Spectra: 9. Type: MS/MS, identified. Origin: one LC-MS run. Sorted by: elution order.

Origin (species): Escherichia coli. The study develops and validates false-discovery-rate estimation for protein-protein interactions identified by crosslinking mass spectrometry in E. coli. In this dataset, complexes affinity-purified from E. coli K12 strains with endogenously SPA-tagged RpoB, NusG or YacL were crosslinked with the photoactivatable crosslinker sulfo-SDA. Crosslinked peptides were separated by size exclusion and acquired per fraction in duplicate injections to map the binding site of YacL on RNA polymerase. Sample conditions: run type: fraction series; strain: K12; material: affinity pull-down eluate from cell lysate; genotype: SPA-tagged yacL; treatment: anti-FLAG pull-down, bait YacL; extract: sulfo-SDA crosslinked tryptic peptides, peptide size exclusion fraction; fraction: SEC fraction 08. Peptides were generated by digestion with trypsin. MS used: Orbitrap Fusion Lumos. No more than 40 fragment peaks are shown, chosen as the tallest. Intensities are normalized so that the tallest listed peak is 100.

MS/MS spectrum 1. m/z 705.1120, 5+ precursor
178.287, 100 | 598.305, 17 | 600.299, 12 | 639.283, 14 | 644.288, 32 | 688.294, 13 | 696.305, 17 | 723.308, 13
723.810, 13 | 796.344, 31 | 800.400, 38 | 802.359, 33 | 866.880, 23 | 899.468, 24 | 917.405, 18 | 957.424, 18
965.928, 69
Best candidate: RM(ox)AEENKWTDNAEPTEDSSDYHVTTSQHAR (confidence 90%)
Mass error: +1.4 ppm; Explained intensity: 77%; Taxon: Escherichia coli
Peaks accounted for: y5 at 598.305 | y10(2+) at 600.299 | b10(2+) at 639.283 | y17(3+) at 644.288 | b11(2+) at 696.305 | b12-NH3(2+) at 723.308 | b12-NH3(2+) isotope at 723.810 | b13(2+) at 796.344 | y7 at 800.400 | y14(2+) at 802.359 | y15(2+) at 866.880 | y8 at 899.468 | y16(2+) at 917.405 | y17-NH3(2+) at 957.424 | y17(2+) at 965.928

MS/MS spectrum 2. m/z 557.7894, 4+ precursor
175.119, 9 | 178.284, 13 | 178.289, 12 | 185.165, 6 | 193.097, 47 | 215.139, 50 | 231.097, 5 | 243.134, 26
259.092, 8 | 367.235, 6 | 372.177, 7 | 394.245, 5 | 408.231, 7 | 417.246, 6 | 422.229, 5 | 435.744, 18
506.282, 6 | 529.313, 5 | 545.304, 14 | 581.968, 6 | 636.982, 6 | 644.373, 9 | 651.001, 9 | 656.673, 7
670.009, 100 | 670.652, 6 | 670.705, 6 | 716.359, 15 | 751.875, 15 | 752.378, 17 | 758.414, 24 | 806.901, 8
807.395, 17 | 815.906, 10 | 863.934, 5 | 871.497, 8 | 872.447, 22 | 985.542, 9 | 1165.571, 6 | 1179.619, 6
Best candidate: LEEIIQAHDGHNLNVQLER (confidence 99%)
Mass error: -2.7 ppm; Explained intensity: 52%; Taxon: Escherichia coli
Peaks accounted for: y1 at 175.119 | a2 at 215.139 | internal-EE-CO at 231.097 | b2 at 243.134 | internal-EE at 259.092 | b3 at 372.177 | y3 at 417.246 | y4 at 545.304 | y15(3+) at 581.968 | y5 at 644.373 | y12(2+) at 716.359 | y13(2+) at 751.875 | y13(2+) isotope at 752.378 | y6 at 758.414 | y14-H2O(2+) at 806.901 | y14-NH3(2+) at 807.395 | y14(2+) at 815.906 | y15-NH3(2+) at 863.934 | y7 at 871.497 | y15(2+) at 872.447 | y8 at 985.542 | y10 at 1179.619

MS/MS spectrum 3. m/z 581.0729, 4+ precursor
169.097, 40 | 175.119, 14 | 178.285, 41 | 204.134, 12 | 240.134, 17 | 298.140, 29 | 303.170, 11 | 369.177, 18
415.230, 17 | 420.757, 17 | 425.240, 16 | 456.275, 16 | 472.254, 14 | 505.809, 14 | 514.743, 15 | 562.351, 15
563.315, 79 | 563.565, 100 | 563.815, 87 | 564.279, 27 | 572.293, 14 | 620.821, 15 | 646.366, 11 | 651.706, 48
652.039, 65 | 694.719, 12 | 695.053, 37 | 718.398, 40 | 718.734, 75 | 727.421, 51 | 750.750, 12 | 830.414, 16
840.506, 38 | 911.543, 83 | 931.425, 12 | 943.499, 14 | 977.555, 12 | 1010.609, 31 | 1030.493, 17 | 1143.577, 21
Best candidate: APAEPQRYDAVLVAIGRVPNGK (confidence 99%)
Mass error: -1.1 ppm; Explained intensity: 76%; Taxon: Escherichia coli
Peaks accounted for: b2 at 169.097 | y2 at 204.134 | b3 at 240.134 | internal-PAE at 298.140 | b4 at 369.177 | y4 at 415.230 | y8(2+) at 420.757 | y9(2+) at 456.275 | y10(2+) at 505.809 | b9(2+) at 514.743 | y11(2+) at 562.351 | y21(4+) at 563.315 | y21(4+) isotope at 563.565 | y21(4+) 2nd isotope at 563.815 | y18(3+) at 651.706 | y18(3+) isotope at 652.039 | y19(3+) at 694.719 | y20(3+) at 718.398 | y20(3+) isotope at 718.734 | y7 at 727.421 | y21(3+) at 750.750 | y8 at 840.506 | y9 at 911.543 | y10 at 1010.609

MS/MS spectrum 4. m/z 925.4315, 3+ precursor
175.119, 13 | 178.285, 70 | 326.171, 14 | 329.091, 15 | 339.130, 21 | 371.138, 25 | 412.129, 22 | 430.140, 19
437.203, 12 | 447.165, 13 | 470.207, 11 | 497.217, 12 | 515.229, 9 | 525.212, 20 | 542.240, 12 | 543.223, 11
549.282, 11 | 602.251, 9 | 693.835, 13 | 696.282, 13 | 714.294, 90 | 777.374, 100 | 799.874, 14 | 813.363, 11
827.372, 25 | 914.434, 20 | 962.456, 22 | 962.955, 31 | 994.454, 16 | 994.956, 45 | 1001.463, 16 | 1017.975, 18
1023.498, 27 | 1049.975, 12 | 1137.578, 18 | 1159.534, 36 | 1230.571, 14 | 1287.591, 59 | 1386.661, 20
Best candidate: QGC(cam)TIVQPLDM(ox)EVGAGTSHPMTC(cam)LR (confidence 90%)
Mass error: +2.6 ppm; Explained intensity: 51%; Taxon: Escherichia coli
Peaks accounted for: y1 at 175.119 | internal-PLD at 326.171 | b3-NH3 at 329.091 | b4-NH3 at 430.140 | b4 at 447.165 | b5-H2O at 542.240 | b5-NH3 at 543.223 | y4 at 549.282 | internal-PLDM(ox)E at 602.251 | y13(2+) at 693.835 | y6 at 777.374 | y7 at 914.434 | y18-CH4SO(2+) at 962.456 | y18-CH4SO(2+) isotope at 962.955 | y18(2+) at 994.454 | y8 at 1001.463 | y19-NH3(2+) at 1049.975 | y10 at 1159.534 | y11 at 1230.571 | y12 at 1287.591 | y13 at 1386.661

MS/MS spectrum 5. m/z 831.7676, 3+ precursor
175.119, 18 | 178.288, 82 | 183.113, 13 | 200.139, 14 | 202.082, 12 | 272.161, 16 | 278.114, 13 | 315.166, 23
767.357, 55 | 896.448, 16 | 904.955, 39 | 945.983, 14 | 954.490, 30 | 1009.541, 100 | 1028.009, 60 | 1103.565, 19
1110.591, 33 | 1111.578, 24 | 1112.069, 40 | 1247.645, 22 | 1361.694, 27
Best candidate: SAISNLVYNAVNHTPEGTHITVR (confidence 90%)
Mass error: +1.5 ppm; Explained intensity: 58%; Taxon: Escherichia coli
Peaks accounted for: y1 at 175.119 | internal-SN at 202.082 | b3 at 272.161 | internal-YN at 278.114 | internal-ISN at 315.166 | y16-NH3(2+) at 896.448 | y16(2+) at 904.955 | y17-NH3(2+) at 945.983 | y17(2+) at 954.490 | y9 at 1009.541 | y10 at 1110.591 | y20(2+) at 1111.578 | y11 at 1247.645 | y12 at 1361.694

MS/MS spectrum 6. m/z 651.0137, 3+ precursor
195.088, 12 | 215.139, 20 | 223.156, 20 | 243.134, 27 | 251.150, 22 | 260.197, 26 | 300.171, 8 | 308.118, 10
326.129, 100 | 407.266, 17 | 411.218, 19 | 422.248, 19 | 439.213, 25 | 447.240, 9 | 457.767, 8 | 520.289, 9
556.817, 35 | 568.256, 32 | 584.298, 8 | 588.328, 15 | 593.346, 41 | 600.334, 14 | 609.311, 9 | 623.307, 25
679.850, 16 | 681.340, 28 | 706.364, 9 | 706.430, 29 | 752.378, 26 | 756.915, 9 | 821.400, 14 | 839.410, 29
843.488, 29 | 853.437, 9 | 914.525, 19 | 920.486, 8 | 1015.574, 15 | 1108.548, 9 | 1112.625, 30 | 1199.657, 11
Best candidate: MGHIELASPTAHIWFLK (confidence 99%)
Mass error: +0.4 ppm; Explained intensity: 97%; Taxon: Escherichia coli
Peaks accounted for: internal-GH at 195.088 | internal-IE-CO at 215.139 | internal-HI-CO at 223.156 | internal-IE at 243.134 | internal-HI at 251.150 | y2 at 260.197 | internal-IW at 300.171 | b3-H2O at 308.118 | b3 at 326.129 | y3 at 407.266 | a4 at 411.218 | y6(2+) at 422.248 | b4 at 439.213 | internal-IWF at 447.240 | y7(2+) at 457.767 | internal-PTAHI at 520.289 | y9(2+) at 556.817 | b5 at 568.256 | internal-HIWF at 584.298 | y15(3+) at 588.328 | y4 at 593.346 | y10(2+) at 600.334 | b12(2+) at 623.307 | b13(2+) at 679.850 | b6 at 681.340 | internal-PTAHIW at 706.364 | y5 at 706.430 | b7 at 752.378 | y13(2+) at 756.915 | b8-H2O at 821.400 | b8 at 839.410 | y6 at 843.488 | y7 at 914.525 | y8 at 1015.574 | b11 at 1108.548 | y9 at 1112.625 | y10 at 1199.657

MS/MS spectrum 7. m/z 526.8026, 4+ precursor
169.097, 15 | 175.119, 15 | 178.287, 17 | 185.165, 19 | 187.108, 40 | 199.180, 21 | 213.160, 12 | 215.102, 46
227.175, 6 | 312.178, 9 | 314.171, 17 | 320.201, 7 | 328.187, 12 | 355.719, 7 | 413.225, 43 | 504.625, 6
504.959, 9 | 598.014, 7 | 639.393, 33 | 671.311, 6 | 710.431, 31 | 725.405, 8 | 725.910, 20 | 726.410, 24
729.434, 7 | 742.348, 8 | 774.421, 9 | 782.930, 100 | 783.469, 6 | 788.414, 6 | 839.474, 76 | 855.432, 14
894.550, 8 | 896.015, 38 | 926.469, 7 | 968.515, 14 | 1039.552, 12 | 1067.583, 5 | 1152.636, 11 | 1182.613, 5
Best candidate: VDVLINGERVDALALITHR (confidence 99%)
Mass error: +0.6 ppm; Explained intensity: 79%; Taxon: Escherichia coli
Peaks accounted for: y1 at 175.119 | internal-VL-CO at 185.165 | a2 at 187.108 | internal-LI-CO at 199.180 | internal-VL at 213.160 | b2 at 215.102 | internal-LI at 227.175 | y2 at 312.178 | b3 at 314.171 | y5(2+) at 320.201 | internal-DVL at 328.187 | y6(2+) at 355.719 | y3 at 413.225 | y5 at 639.393 | y6 at 710.431 | y13(2+) at 725.910 | y13(2+) isotope at 726.410 | y14-NH3(2+) at 774.421 | y14(2+) at 782.930 | y15(2+) at 839.474 | y8 at 894.550 | y16(2+) at 896.015

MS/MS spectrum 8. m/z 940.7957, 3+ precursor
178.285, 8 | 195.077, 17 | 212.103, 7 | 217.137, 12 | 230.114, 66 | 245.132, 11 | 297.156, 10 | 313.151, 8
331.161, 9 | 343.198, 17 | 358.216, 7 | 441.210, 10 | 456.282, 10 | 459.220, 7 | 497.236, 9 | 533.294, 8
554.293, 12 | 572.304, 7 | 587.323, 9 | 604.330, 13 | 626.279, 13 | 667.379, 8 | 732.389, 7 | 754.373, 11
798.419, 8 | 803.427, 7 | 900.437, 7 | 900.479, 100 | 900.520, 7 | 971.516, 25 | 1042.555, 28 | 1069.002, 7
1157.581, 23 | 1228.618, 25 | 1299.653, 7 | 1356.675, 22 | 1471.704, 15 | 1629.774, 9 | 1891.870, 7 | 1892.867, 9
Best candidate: TQTGALIMIFDSADGAADAAPAQAEEKK (confidence 99%)
Mass error: +0.2 ppm; Explained intensity: 87%; Taxon: Escherichia coli
Peaks accounted for: b2-H2O at 212.103 | internal-IM-CO at 217.137 | b2 at 230.114 | internal-IM at 245.132 | internal-PAQ at 297.156 | b3-H2O at 313.151 | b3 at 331.161 | internal-TGAL at 343.198 | internal-LIM at 358.216 | b5-H2O at 441.210 | b5 at 459.220 | internal-PAQAE at 497.236 | y4 at 533.294 | b6-H2O at 554.293 | b6 at 572.304 | y5 at 604.330 | internal-PAQAEE at 626.279 | b7-H2O at 667.379 | y6 at 732.389 | b8-H2O at 798.419 | y7 at 803.427 | y8 at 900.479 | y9 at 971.516 | y10 at 1042.555 | y11 at 1157.581 | y12 at 1228.618 | y13 at 1299.653 | y14 at 1356.675 | y15 at 1471.704 | y17 at 1629.774 | y19 at 1891.870 | y19 isotope at 1892.867

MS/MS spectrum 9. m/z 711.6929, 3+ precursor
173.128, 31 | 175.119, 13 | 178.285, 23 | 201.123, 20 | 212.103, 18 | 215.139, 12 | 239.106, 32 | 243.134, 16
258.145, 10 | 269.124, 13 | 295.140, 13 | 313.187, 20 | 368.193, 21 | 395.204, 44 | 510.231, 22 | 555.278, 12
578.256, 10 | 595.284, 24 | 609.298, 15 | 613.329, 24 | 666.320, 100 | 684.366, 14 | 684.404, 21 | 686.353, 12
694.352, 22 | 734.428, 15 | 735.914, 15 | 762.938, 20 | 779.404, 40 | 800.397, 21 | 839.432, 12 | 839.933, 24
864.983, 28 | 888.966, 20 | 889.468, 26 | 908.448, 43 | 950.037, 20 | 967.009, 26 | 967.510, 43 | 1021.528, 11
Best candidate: LAQMEINPGGTLELGVDYGR (confidence 99%)
Mass error: -0.2 ppm; Explained intensity: 41%; Taxon: Escherichia coli
Peaks accounted for: y1 at 175.119 | internal-PGG at 212.103 | internal-NPG at 269.124 | b3 at 313.187 | y3 at 395.204 | y4 at 510.231 | internal-PGGTLE at 555.278 | y5 at 609.298 | y6 at 666.320 | b6 at 686.353 | y7 at 779.404 | b7 at 800.397 | y8 at 908.448 | y9 at 1021.528